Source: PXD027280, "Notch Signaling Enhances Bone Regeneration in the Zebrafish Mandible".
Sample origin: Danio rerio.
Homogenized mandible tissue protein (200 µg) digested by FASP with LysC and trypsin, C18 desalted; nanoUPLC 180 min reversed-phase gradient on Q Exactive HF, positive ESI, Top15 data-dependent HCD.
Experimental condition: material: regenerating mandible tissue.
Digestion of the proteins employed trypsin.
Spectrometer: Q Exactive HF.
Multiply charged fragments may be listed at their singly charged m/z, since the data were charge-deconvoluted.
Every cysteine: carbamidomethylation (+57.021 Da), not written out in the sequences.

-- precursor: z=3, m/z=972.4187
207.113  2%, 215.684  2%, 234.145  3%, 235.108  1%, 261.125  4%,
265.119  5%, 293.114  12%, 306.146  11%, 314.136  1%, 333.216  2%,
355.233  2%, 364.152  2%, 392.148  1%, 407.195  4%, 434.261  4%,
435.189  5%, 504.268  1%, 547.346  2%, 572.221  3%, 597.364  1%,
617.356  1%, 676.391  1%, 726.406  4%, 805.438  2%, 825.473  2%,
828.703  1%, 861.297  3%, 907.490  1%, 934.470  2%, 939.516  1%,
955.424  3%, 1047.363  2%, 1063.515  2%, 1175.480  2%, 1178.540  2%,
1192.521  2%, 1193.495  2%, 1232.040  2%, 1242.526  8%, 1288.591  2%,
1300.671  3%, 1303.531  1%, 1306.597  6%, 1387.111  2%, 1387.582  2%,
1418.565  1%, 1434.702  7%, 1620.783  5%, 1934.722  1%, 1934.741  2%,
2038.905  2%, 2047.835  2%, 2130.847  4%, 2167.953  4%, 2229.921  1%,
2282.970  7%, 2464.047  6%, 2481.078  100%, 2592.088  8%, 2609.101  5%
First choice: AAYEPTDEECEWKQDEEEELTVSK, probability 99%
Mods: only the fixed ones | Chemical formula: C123H183N29O51S | Matched intensity: 78% | Bond coverage: 20 of 23 | Protein: Nucleosome assembly protein 1-like 1 isoform X2 (nap1l1, A0A8M9PH16) | Residues: 122-145 | Residues the ladder does not order: C10-E11, S23-K24
Fragment annotation:
207.113  2% "int. AY-CO", 215.684  2% "?", 234.145  3% "y2+", 235.108  1% "int. AY", 261.125  4% "?",
265.119  5% "int. YE-CO", 293.114  12% "int. YE", 306.146  11% "b3+", 314.136  1% "int. PTD", 333.216  2% "y3+",
355.233  2% "?", 364.152  2% "int. AYE", 392.148  1% "?", 407.195  4% "a4+", 434.261  4% "y4+",
435.189  5% "b4+", 504.268  1% "?", 547.346  2% "y5+", 572.221  3% "int. PTDEE", 597.364  1% "?",
617.356  1% "?", 676.391  1% "y6+", 726.406  4% "?", 805.438  2% "y7+", 825.473  2% "?",
828.703  1% "?", 861.297  3% "?", 907.490  1% "?", 934.470  2% "y8+", 939.516  1% "?",
955.424  3% "y15++", 1047.363  2% "?", 1063.515  2% "y9+", 1175.480  2% "?", 1178.540  2% "y10+",
1192.521  2% "y19++", 1193.495  2% "?", 1232.040  2% "y20-H2O++", 1242.526  8% "?", 1288.591  2% "y11-H2O+",
1300.671  3% "?", 1303.531  1% "?", 1306.597  6% "y11+", 1387.111  2% "y22++", 1387.582  2% "?",
1418.565  1% "?", 1434.702  7% "y12+", 1620.783  5% "y13+", 1934.722  1% "?", 1934.741  2% "?",
2038.905  2% "y16+", 2047.835  2% "?", 2130.847  4% "?", 2167.953  4% "y17+", 2229.921  1% "?",
2282.970  7% "y18+", 2464.047  6% "y20-NH3+", 2481.078  100% "y20+", 2592.088  8% "y21-H2O+", 2609.101  5% "?"